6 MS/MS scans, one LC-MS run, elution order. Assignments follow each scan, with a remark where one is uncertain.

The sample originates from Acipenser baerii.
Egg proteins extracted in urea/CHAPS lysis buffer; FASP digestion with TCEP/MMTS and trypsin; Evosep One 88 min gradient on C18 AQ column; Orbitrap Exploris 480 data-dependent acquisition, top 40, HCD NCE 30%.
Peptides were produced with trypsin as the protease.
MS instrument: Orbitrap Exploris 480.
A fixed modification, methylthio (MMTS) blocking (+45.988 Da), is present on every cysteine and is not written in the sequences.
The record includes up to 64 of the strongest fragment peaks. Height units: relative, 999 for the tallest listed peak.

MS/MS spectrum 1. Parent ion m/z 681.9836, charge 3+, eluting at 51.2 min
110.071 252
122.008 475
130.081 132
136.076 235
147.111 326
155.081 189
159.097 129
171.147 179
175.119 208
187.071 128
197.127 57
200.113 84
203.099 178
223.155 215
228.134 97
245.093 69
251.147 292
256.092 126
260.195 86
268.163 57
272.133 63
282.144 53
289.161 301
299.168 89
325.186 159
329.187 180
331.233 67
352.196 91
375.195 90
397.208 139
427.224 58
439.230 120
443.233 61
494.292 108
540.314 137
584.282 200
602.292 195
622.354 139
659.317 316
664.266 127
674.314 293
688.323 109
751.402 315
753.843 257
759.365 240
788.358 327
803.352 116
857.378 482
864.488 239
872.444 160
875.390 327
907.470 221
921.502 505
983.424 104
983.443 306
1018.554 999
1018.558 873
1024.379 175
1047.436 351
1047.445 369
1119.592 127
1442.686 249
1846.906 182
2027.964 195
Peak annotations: 147.111 y1+ | 260.195 y2+ | 331.233 y3+ | 494.292 y4+ | 622.354 y5+ | 751.402 y6+ | 864.488 y7+ | 921.502 y8+ | 1018.558 y9+ | 584.282 y10++ | 251.147 b2+ | 352.196 b3+ | 439.230 b4+ | 602.292 b5+ | 659.317 b6+ | 788.358 b7+ | 875.390 b8+ | 1024.379 b9+ | 857.378 b8-H2O+ | 223.155 a2+ | 155.081 internal PG | 187.071 internal GE | 268.163 internal PGL | 397.208 internal PGLE | 110.071 imm. H | 136.076 imm. Y
Suggested sequence: HITSYGESCPGLEQYAIK isolated at M+2 99%
Mods: only the fixed ones
Source protein: T-complex protein 1 subunit theta (CCT8, A0AAD8G4Y2)
Neutral mass: 2042.929 Da (M+2 peak)

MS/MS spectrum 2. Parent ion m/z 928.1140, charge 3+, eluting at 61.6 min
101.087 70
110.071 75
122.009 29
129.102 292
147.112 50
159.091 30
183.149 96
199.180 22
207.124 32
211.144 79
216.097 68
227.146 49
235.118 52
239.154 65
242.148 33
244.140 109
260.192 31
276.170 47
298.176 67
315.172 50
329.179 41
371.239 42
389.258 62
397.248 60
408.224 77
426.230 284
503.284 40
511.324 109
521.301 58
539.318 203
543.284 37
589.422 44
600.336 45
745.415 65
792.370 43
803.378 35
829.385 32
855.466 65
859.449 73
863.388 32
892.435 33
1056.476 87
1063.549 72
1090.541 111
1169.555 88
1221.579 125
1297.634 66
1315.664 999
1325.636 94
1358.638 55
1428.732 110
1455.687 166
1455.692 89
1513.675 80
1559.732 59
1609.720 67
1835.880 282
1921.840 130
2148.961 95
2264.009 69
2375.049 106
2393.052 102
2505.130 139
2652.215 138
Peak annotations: 147.112 y1+ | 260.192 y2+ | 503.284 y4+ | 745.415 y6+ | 1090.541 y9+ | 1221.579 y10+ | 1358.638 y11+ | 1455.692 y12+ | 1921.840 y16+ | 2148.961 y18+ | 2264.009 y19+ | 2505.130 y21+ | 2652.215 y22+ | 276.170 b2+ | 389.258 b3+ | 1063.549 b9+ | 1325.636 b11+ | 1559.732 b13+ | 2393.052 b20+ | 129.102 y1-H2O+ | 371.239 b3-H2O+ | 2375.049 b20-H2O+ | 1297.634 a11+ | 110.071 imm. H
Suggested sequence: KFIQDNIFGLCPHMTEDNKDQIK isolated at M+2 99%
Mods: only the fixed ones
Neutral mass: 2781.320 Da (M+2 peak)

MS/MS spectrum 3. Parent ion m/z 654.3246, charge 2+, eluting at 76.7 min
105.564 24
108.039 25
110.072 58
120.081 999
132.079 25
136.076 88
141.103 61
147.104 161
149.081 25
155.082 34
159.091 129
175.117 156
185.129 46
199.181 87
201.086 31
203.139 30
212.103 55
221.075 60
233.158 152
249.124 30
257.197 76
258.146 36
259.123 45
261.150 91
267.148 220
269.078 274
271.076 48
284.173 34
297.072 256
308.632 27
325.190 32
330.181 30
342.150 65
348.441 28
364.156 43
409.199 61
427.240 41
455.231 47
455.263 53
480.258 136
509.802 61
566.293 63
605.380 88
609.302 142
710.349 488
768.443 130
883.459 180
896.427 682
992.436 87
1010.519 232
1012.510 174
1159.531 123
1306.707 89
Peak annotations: 175.117 y1+ | 605.380 y5+ | 768.443 y6+ | 883.459 y7+ | 1012.510 y8+ | 267.148 a2+ | 120.081 imm. F | 136.076 imm. Y
Suggested sequence: FFEDYGLFIR isolated at M+1 80% or something else 20%
Neutral mass: 1306.635 Da (M+1 peak)

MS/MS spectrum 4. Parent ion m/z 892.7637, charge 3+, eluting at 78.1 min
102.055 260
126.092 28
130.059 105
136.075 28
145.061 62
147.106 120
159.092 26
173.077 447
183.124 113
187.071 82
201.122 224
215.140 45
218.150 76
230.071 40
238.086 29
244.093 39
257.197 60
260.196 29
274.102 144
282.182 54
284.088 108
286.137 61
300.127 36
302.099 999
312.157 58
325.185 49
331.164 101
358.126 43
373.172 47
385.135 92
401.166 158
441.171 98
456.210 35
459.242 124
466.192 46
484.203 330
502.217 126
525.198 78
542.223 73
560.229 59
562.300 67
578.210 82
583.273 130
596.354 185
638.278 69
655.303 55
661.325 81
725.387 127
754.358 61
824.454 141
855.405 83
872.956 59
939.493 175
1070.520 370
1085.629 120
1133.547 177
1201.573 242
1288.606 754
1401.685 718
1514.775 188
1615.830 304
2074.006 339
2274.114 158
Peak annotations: 218.150 y2+ | 596.354 y5+ | 725.387 y6+ | 824.454 y7+ | 939.493 y8+ | 1070.520 y9+ | 1201.573 y10+ | 1288.606 y11+ | 1401.685 y12+ | 1514.775 y13+ | 1615.830 y14+ | 2074.006 y19+ | 2274.114 y21+ | 302.099 b3+ | 401.166 b4+ | 502.217 b5+ | 201.122 y2-NH3+ | 284.088 b3-H2O+ | 484.203 b5-H2O+ | 583.273 b6-H2O+ | 145.061 a2+ | 274.102 a3+ | 373.172 a4+ | 187.071 internal GE | 215.140 internal TI | 244.093 internal DGA | 102.055 imm. E
Suggested sequence: DGEVTVTNDGATILSMMDVEHQIAK isolated at M+2 99%
Mods: none
Neutral mass: 2675.269 Da (M+2 peak)

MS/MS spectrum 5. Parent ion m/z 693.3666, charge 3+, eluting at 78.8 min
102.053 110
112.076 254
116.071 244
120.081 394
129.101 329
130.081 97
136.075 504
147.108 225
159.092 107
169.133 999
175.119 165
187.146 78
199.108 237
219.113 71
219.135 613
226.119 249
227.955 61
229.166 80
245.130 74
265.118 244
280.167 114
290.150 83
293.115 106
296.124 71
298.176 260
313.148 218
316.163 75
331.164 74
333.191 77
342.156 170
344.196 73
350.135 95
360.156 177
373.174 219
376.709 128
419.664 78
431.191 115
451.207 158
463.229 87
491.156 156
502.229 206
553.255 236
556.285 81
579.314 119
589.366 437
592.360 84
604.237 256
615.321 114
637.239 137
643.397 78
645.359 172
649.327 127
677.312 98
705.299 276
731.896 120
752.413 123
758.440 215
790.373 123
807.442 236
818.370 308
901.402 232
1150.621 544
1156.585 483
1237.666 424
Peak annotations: 175.119 y1+ | 579.314 y4+ | 807.442 y6+ | 1150.621 y9+ | 1237.666 y10+ | 731.896 y12++ | 360.156 b3+ | 431.191 b4+ | 502.229 b5+ | 615.321 b6+ | 677.312 y5-NH3+ | 290.150 internal FAA | 316.163 internal PFA | 344.196 internal PFV | 120.081 imm. F
Suggested sequence: DPFAALPQSPFVLDEFKR isolated at M+1 99%
Mods: none
Neutral mass: 2077.078 Da (M+1 peak)

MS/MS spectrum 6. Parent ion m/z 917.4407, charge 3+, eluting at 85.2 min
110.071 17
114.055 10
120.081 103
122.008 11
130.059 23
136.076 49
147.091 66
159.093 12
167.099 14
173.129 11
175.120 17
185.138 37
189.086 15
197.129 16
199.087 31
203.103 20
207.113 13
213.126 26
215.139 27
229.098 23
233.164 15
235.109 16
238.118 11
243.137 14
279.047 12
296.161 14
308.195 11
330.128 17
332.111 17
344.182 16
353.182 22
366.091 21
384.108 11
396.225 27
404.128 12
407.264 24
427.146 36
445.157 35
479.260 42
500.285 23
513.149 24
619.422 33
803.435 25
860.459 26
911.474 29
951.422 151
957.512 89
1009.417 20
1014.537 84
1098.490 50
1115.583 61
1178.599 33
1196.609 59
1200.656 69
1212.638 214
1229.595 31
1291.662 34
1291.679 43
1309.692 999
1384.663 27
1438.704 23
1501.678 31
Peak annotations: 344.182 y3+ | 500.285 y4+ | 803.435 y7+ | 860.459 y8+ | 957.512 y9+ | 479.260 y9++ | 1014.537 y10+ | 1115.583 y11+ | 1212.638 y12+ | 1309.692 y13+ | 1438.704 y14+ | 235.109 b2+ | 384.108 b3+ | 513.149 b4+ | 1009.417 b10+ | 1291.679 y13-H2O+ | 366.091 b3-H2O+ | 207.113 a2+ | 189.086 internal TS | 197.129 internal LT-H2O | 215.139 internal LT | 279.047 internal CE | 296.161 internal PPT | 353.182 internal PPTG | 396.225 internal PAGGL | 120.081 imm. F
Suggested sequence: FSCEPAGGLTSLTEPPTGPGFGVRPDL isolated at M+2 99%
Mods: only the fixed ones
Source protein: NADH dehydrogenase [ubiquinone] flavoprotein 2, mitochondrial (NDUFV2, A0AAD8GEW4)
Neutral mass: 2749.300 Da (M+2 peak)